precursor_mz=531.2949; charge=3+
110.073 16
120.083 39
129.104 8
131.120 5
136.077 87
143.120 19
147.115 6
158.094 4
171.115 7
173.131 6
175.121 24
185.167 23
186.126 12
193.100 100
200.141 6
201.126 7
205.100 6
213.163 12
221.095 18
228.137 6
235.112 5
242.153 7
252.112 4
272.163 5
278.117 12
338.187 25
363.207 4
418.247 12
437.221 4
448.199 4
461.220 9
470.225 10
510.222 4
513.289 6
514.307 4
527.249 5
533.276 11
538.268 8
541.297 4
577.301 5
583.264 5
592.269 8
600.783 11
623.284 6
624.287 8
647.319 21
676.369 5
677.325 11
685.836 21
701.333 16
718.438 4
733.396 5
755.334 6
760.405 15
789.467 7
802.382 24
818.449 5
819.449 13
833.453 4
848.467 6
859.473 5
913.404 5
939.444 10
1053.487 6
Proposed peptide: IVAAGTGYVLNDGSVR
Confidence in the match: 90%
Next best: none close
Elemental formula: C69H114N20O23 | Calculated monoisotopic mass: 1590.8366 Da | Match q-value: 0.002
Annotation:
136.077	immonium Y
158.094	y1-NH3
175.121	y1
185.167	a2
213.163	b2
242.153	int. VAA
418.247	y4
533.276	y5
647.319	y6
733.396	b8
760.405	y7
859.473	y8

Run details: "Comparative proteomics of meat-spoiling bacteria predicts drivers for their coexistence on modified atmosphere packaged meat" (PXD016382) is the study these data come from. Experimental condition: material: bacterial cells; medium: meat simulation medium; time: exponential growth phase. Protease for the digest: trypsin. For these measurements the instrument was Q Exactive HF-X and fragmentation was done by HCD.